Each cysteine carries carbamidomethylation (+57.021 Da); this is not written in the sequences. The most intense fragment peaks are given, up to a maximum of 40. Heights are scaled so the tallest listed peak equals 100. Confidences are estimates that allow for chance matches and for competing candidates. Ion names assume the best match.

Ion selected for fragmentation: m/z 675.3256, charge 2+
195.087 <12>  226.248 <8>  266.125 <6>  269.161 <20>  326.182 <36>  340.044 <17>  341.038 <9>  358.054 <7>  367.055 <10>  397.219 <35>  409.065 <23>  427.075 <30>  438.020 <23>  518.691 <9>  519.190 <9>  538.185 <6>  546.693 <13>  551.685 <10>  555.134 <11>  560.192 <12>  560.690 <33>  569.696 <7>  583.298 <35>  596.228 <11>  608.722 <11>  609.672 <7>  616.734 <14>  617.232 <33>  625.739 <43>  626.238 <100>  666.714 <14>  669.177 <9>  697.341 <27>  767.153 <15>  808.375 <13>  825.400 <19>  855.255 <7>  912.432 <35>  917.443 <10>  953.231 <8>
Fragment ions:
917.443 → y9+
Possible identities:
1) DLGFGADASNINR [0.60]
Precursor neutral mass: 1348.637 Da

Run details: Biological source: Arabidopsis thaliana. Proteins were proteolysed with trypsin. Run on Q Exactive, fragmented with HCD.